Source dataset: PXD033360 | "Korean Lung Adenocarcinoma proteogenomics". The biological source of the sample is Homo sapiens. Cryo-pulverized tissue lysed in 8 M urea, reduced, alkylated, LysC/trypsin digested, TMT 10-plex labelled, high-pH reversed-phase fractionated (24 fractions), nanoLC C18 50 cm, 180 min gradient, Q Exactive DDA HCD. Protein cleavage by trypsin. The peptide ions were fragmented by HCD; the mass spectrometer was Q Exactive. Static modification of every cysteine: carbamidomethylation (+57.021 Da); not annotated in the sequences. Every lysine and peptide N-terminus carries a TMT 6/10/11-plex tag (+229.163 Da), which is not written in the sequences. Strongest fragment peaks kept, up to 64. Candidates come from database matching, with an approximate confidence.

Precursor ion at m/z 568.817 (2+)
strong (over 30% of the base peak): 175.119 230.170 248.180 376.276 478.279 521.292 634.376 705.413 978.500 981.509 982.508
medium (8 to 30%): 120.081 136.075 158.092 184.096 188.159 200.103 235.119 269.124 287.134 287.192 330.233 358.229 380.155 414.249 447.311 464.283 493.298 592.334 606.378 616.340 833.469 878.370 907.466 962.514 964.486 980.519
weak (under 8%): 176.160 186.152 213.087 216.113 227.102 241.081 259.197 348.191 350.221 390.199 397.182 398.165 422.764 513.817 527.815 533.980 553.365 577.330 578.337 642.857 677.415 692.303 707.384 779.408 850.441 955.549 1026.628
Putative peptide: GAYLAQER
Confidence in the match: high, 99%
Mods: only the fixed ones
Formula: C47[13C]4H82N13[15N]O15
Bond coverage: 7 of 7
From protein: Proline dehydrogenase 1, mitochondrial (PRODH, O43272)
Location: 444-451
Taxon: Homo sapiens
Measured neutral mass: 1135.619 Da
Residues the ladder does not order: none
Peak annotations: imm(Y) 136.075, y1-NH3 158.092, y1 175.119, intact tag 230.170, a1 259.197, y2-NH3 287.134, b1 287.192, a2 330.233, int(AYL) 348.191, b2 358.229, a3 493.298, b3 521.292, a4 606.378, y5 616.340, b4 634.376, a5 677.415, b5 705.413, y6 779.408, b6 833.469, y7 850.441, b7 962.514